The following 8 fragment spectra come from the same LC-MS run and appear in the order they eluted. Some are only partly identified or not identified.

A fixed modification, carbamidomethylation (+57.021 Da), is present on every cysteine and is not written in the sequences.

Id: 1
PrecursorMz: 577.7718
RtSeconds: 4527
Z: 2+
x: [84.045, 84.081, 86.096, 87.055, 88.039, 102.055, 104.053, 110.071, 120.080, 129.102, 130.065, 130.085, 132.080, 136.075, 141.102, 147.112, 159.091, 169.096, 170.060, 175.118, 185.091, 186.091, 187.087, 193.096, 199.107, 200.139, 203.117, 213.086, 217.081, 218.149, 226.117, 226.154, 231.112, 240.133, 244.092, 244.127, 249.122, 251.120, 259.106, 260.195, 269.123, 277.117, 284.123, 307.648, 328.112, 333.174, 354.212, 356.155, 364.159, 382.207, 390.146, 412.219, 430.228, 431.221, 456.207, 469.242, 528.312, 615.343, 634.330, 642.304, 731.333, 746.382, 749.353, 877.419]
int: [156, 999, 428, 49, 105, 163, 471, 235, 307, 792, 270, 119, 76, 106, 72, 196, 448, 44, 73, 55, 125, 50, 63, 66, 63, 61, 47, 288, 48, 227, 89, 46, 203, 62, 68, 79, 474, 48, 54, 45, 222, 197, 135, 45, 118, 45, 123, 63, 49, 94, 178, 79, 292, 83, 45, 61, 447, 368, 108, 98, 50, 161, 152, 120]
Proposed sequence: EFMMSPGNIK selected as M+1
Posterior probability: 0.99
Mods: none | Bonds covered: 6 of 9 | Protein: ARRB (MEDL_37092, A0A8S3SZS6)
Fragment ions:
| m/z | ion |
|---|---|
| 84.045 | immonium E-H2O |
| 84.081 | immonium K-NH3 |
| 86.096 | immonium L/I |
| 87.055 | immonium N |
| 102.055 | a1+ |
| 104.053 | immonium M |
| 120.080 | immonium F |
| 129.102 | y1-H2O+ |
| 130.085 | y1-NH3+ |
| 147.112 | y1+ |
| 249.122 | a2+ |
| 259.106 | b2-H2O+ |
| 260.195 | y2+ |
| 269.123 | internal-PGN |
| 277.117 | b2+ |
| 356.155 | internal-SPGN |
| 382.207 | internal-PGNI |
| 390.146 | b3-H2O+ |
| 528.312 | y5+ |
| 615.343 | y6+ |
| 746.382 | y7+ |
| 877.419 | y8+ |

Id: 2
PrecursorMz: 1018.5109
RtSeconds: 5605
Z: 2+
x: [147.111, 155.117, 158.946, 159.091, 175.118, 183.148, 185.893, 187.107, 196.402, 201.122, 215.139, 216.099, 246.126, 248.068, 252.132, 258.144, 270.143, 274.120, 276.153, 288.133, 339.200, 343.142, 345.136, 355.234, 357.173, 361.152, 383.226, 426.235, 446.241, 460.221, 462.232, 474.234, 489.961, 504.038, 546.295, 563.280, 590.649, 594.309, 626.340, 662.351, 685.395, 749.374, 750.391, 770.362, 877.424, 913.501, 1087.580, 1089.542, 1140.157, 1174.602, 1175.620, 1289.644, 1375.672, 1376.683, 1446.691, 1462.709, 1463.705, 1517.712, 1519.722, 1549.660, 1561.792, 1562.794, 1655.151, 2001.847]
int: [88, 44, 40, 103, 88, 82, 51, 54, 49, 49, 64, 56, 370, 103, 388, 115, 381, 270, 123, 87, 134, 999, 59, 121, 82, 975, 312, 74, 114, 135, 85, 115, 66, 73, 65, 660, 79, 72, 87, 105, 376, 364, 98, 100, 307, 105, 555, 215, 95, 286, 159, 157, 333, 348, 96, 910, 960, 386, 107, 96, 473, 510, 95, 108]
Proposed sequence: LSCIVSSNSPIQSVTWEK selected as M+1
Posterior probability: 0.99
Mods: only the fixed ones | Bonds covered: 14 of 17 | Protein: Uncharacterized protein (MEDL_51380, A0A8S3UDI1)
Fragment ions:
| m/z | ion |
|---|---|
| 147.111 | y1+ |
| 159.091 | immonium W |
| 187.107 | internal-VS |
| 201.122 | b2+ |
| 246.126 | internal-CI-CO |
| 248.068 | internal-SC |
| 258.144 | y2-H2O+ |
| 274.120 | internal-CI |
| 276.153 | y2+ |
| 288.133 | internal-TW |
| 339.200 | internal-PIQ |
| 343.142 | b3-H2O+ |
| 361.152 | b3+ |
| 426.235 | internal-SPIQ |
| 446.241 | a4+ |
| 460.221 | internal-SCIV |
| 462.232 | y3+ |
| 474.234 | b4+ |
| 563.280 | y4+ |
| 662.351 | y5+ |
| 749.374 | y6+ |
| 877.424 | y7+ |
| 1087.580 | y9+ |
| 1174.602 | y10+ |
| 1375.672 | y12+ |
| 1376.683 | y12+ 13C |
| 1462.709 | y13+ |
| 1463.705 | y13+ 13C |
| 1561.792 | y14+ |
| 1562.794 | y14+ 13C |

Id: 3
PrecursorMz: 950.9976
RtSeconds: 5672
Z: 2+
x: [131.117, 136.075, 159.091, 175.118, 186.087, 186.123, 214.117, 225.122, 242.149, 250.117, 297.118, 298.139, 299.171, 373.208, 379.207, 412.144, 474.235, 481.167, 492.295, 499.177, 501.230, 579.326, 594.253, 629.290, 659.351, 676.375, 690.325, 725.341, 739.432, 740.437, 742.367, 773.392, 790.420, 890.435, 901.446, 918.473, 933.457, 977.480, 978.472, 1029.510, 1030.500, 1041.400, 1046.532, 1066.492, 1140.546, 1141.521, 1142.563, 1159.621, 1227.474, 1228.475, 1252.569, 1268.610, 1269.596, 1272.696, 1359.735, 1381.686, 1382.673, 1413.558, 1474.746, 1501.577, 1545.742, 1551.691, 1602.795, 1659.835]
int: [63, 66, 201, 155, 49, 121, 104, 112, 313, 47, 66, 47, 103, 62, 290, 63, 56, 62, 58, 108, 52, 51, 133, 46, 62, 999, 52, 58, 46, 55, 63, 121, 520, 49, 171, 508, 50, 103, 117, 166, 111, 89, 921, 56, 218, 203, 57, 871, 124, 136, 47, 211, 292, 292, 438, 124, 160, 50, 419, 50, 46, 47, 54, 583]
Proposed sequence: LQGQDSLLQQNPSLGFR
Posterior probability: 0.99
Mods: none | Mass error: +0.2 ppm | Bonds covered: 14 of 16 | Protein: ATP1B (MEDL_16794, A0A8S3R2X9)
Fragment ions:
| m/z | ion |
|---|---|
| 175.118 | y1+ |
| 186.087 | internal-QG |
| 225.122 | b2-NH3+ |
| 242.149 | b2+ |
| 299.171 | b3+ |
| 379.207 | y3+ |
| 492.295 | y4+ |
| 579.326 | y5+ |
| 629.290 | b6+ |
| 659.351 | y6-NH3+ |
| 676.375 | y6+ |
| 725.341 | b7-NH3+ |
| 742.367 | b7+ |
| 773.392 | y7-NH3+ |
| 790.420 | y7+ |
| 901.446 | y8-NH3+ |
| 918.473 | y8+ |
| 1029.510 | y9-NH3+ |
| 1046.532 | y9+ |
| 1159.621 | y10+ |
| 1272.696 | y11+ |
| 1359.735 | y12+ |
| 1474.746 | y13+ |
| 1602.795 | y14+ |
| 1659.835 | y15+ |

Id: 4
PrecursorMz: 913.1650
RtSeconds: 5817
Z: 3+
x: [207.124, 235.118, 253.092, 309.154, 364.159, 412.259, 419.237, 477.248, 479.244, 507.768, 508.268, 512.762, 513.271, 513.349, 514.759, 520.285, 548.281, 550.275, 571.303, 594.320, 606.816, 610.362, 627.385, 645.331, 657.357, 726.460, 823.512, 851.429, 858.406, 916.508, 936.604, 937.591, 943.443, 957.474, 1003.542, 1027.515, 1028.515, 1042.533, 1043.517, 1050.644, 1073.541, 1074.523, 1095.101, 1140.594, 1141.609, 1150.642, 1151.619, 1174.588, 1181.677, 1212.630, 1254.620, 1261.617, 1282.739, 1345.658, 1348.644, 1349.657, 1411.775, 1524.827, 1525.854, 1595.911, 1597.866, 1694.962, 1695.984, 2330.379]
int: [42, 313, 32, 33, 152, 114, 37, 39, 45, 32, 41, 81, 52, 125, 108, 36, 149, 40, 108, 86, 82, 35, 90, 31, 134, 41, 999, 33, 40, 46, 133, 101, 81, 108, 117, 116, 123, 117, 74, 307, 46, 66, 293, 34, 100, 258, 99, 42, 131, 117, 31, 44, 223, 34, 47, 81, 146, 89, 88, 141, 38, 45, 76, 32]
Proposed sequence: LAPHEPPNSVVALETMNLPVNPIKR selected as M+1
Posterior probability: 0.99
Mods: none | Bonds covered: 15 of 24 | Protein: NDUFB6 (MEDL_17043, A0A8S3R5L2)
Fragment ions:
| m/z | ion |
|---|---|
| 207.124 | internal-PH-CO |
| 235.118 | internal-PH |
| 309.154 | internal-PPN |
| 364.159 | internal-PHE |
| 412.259 | y7++ |
| 419.237 | b4+ |
| 512.762 | b10-H2O++ |
| 513.349 | y4+ |
| 520.285 | a5+ |
| 548.281 | b5+ |
| 571.303 | b11++ |
| 594.320 | internal-PPNSVV |
| 606.816 | b12++ |
| 610.362 | y5-NH3+ |
| 627.385 | y5+ |
| 645.331 | b6+ |
| 726.460 | y6+ |
| 823.512 | y7+ |
| 936.604 | y8+ |
| 957.474 | b18++ |
| 1042.533 | b10+ |
| 1050.644 | y9+ |
| 1095.101 | y20++ |
| 1141.609 | b11+ |
| 1150.642 | y21-H2O++ |
| 1181.677 | y10+ |
| 1212.630 | b12+ |
| 1282.739 | y11+ |
| 1411.775 | y12+ |
| 1524.827 | y13+ |
| 1595.911 | y14+ |
| 1694.962 | y15+ |

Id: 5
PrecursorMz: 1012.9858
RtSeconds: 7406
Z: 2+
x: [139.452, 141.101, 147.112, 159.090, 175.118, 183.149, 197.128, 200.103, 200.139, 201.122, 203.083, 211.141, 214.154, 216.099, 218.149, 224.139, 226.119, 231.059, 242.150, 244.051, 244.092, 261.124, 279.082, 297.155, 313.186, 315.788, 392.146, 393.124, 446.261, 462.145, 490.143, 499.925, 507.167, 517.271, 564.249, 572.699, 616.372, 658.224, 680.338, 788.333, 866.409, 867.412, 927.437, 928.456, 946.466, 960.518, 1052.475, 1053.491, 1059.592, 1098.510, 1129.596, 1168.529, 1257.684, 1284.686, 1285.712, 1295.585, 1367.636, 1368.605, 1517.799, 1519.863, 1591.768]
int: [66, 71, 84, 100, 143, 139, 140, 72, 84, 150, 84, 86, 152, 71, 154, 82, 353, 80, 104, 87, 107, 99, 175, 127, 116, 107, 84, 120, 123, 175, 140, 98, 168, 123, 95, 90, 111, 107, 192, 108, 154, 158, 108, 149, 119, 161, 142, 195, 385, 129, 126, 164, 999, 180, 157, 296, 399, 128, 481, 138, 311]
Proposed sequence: MM[Oxidation]NNPYPSILACAVDIAK selected as M+1
Posterior probability: 0.60
Alternative assignments: M[Oxidation]MNNPYPSILACAVDIAK selected as M+1 (0.40)
Protein: Protein HID1,Mitochondrial dicarboxylate carrier,Mitochondrial dicarboxylate transporter (MEDL_43904, A0A8S3TBQ1)
Fragment ions for the first candidate:
| m/z | ion |
|---|---|
| 147.112 | y1+ |
| 200.139 | y2-H2O+ |
| 201.122 | y2-NH3+ |
| 218.149 | y2+ |
| 279.082 | b2+ |
| 393.124 | b3+ |
| 446.261 | y4+ |
| 490.143 | b4-NH3+ |
| 507.167 | b4+ |
| 960.518 | y9+ |
| 1257.684 | y12+ |
| 1517.799 | y14+ |

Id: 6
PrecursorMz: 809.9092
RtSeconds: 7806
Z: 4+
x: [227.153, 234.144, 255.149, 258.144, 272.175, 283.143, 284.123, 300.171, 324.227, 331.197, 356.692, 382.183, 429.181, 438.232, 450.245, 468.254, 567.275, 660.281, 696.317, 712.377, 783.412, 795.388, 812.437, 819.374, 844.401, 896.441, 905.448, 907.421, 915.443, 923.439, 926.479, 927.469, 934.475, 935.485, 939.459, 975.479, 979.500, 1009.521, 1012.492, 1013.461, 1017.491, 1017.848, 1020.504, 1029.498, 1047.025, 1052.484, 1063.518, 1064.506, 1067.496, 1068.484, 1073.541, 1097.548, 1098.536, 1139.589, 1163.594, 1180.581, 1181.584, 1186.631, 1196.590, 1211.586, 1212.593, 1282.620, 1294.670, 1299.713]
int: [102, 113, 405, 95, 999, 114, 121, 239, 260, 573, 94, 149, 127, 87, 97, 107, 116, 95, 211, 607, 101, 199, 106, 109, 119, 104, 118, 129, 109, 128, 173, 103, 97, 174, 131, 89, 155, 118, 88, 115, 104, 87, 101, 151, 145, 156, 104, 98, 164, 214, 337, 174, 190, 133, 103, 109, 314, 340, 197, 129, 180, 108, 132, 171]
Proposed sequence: WIVDDSKDALANVQDEHLIFDVPFHPSK selected as M+1
Posterior probability: 0.90
Mods: none | Bonds covered: 12 of 27 | Protein: IolG (MEDL_37342, A0A8S3SU72)
Fragment ions:
| m/z | ion |
|---|---|
| 234.144 | y2+ |
| 272.175 | a2+ |
| 300.171 | b2+ |
| 331.197 | y3+ |
| 356.692 | y6++ |
| 450.245 | y4-H2O+ |
| 468.254 | y4+ |
| 712.377 | y6+ |
| 783.412 | y13++ |
| 896.441 | y15-NH3++ |
| 923.439 | b24+++ |
| 926.479 | y8+ |
| 979.500 | y26+++ |
| 1012.492 | b9-H2O+ |
| 1013.461 | b9-NH3+ |
| 1047.025 | y18++ |
| 1073.541 | y9+ |
| 1186.631 | y10+ |
| 1196.590 | y21++ |
| 1299.713 | y11+ |

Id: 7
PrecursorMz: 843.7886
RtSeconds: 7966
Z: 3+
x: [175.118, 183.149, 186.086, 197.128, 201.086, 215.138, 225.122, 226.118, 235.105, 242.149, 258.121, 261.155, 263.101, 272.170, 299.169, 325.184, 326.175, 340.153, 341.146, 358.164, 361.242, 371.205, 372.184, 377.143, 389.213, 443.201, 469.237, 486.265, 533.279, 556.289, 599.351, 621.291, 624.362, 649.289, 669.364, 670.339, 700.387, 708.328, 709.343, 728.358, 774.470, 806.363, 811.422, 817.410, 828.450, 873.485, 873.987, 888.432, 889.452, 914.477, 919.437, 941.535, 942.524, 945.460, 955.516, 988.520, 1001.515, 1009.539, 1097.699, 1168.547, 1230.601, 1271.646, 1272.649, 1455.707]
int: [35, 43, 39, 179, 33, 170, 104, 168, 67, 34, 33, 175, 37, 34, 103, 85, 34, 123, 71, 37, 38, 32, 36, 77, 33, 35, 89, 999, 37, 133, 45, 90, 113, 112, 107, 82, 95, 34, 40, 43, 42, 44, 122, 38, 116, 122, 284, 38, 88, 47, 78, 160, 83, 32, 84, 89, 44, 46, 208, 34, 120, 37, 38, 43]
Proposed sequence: LGQWAIGYVTAEGQILQTIPQNK selected as M+1
Posterior probability: 0.98
Mods: none | Bonds covered: 12 of 22 | Protein: E3 ubiquitin-protein ligase CBL (MEDL_9530, A0A8S3QJ78)
Fragment ions:
| m/z | ion |
|---|---|
| 186.086 | internal-GQ |
| 197.128 | internal-TI-H2O |
| 201.086 | internal-AE |
| 215.138 | internal-TI |
| 226.118 | internal-PQ |
| 242.149 | internal-QI |
| 258.121 | internal-WA |
| 261.155 | y2+ |
| 299.169 | b3+ |
| 371.205 | y3-H2O+ |
| 372.184 | y3-NH3+ |
| 389.213 | y3+ |
| 443.201 | internal-GQWA |
| 469.237 | y4-NH3+ |
| 486.265 | y4+ |
| 556.289 | b5+ |
| 599.351 | y5+ |
| 669.364 | b6+ |
| 700.387 | y6+ |
| 811.422 | y7-NH3+ |
| 828.450 | y7+ |
| 889.452 | b8+ |
| 941.535 | y8+ |
| 988.520 | b9+ |
| 1271.646 | b12-H2O+ |
| 1272.649 | b12-H2O+ 13C |

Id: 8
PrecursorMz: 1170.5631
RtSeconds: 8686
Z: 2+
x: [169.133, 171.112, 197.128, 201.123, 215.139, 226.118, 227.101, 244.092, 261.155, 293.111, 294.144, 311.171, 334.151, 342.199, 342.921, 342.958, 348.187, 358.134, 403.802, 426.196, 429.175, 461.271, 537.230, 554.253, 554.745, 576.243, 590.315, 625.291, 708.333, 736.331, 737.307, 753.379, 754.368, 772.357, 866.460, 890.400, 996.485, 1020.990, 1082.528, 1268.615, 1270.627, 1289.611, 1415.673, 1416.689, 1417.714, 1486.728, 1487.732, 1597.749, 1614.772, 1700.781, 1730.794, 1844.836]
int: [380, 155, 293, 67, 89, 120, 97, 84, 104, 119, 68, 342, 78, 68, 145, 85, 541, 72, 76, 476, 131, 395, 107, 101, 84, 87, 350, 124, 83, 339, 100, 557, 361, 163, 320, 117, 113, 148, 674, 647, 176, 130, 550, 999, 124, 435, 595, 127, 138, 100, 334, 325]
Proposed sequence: GIEPVN[Deamidated]DQAFWSEIYELSNK
Posterior probability: 0.55
Alternative assignments: GIEPVNDQAFWSEIYELSNK selected as M+1 (0.30)
Fragment ions for the first candidate:
| m/z | ion |
|---|---|
| 169.133 | internal-PV-CO |
| 171.112 | b2+ |
| 197.128 | internal-PV |
| 201.123 | internal-LS |
| 227.101 | internal-EP |
| 244.092 | internal-DQ |
| 261.155 | y2+ |
| 293.111 | internal-YE |
| 334.151 | internal-FW |
| 348.187 | y3+ |
| 461.271 | y4+ |
| 590.315 | y5+ |
| 708.333 | y11++ |
| 753.379 | y6+ |
| 866.460 | y7+ |
| 1020.990 | y17++ |
| 1082.528 | y9+ |
| 1268.615 | y10+ |
| 1415.673 | y11+ |
| 1486.728 | y12+ |
| 1487.732 | y12+ 13C |
| 1597.749 | y13-NH3+ |
| 1614.772 | y13+ |
| 1844.836 | y15+ |

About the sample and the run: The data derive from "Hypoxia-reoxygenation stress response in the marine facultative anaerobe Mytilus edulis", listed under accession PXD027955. Sample source (organism): Mytilus edulis. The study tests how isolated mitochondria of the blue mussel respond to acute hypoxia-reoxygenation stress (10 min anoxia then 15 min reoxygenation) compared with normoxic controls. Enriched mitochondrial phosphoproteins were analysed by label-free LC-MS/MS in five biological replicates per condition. Experimental condition: material: digestive gland mitochondria; extract: phosphoprotein enrichment; treatment: hypoxia-reoxygenation (10 min anoxia, 15 min reoxygenation). Digestion: trypsin. The mass spectrometer was Q Exactive.